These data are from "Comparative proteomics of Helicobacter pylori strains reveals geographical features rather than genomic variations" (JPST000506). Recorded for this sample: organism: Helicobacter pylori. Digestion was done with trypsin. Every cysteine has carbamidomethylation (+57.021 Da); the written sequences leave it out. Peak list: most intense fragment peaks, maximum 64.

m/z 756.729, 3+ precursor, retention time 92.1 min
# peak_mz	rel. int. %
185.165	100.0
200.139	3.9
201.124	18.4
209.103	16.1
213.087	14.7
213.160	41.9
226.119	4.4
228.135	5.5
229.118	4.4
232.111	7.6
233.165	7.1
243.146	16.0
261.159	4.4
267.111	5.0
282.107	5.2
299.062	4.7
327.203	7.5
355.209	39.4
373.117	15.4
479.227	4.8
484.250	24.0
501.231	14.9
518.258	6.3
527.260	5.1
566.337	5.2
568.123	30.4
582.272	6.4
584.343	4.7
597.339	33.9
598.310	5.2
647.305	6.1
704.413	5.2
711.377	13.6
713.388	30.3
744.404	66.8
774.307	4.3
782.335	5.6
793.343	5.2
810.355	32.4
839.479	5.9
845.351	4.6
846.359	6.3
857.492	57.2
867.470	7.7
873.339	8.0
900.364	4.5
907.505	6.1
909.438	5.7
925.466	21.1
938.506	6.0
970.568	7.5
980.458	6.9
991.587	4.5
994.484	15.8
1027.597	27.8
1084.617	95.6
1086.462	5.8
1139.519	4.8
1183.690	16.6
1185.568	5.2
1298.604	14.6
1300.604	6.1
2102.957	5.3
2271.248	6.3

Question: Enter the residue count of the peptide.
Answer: 20 amino acid residues.

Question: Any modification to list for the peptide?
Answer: No modification to report.

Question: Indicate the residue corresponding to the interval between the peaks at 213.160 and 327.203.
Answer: Delta = 114.043; match: asparagine (N) (residue mass 114.043).

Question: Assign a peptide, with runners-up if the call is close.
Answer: VINKEEPDCVGGILFLEHAK
Confidence: very strong

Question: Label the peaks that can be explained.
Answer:
355.209: y3
484.250: y4
597.339: y5
744.404: y6
857.492: y7
970.568: y8
1027.597: y9
1084.617: y10
1183.690: y11
213.160: b2
327.203: b3
584.343: b5
713.388: b6
925.466: b8
1298.604: b12
200.139: y2-H2O
201.124: y2-NH3
839.479: y7-H2O
566.337: b5-H2O
185.165: a2
209.103: internal-HA
213.087: internal-PD
228.135: internal-IN
233.165: internal-LF-CO
243.146: internal-NK
261.159: internal-LF
267.111: internal-EH
373.117: internal-PDC
501.231: internal-NKEE
527.260: internal-FLEH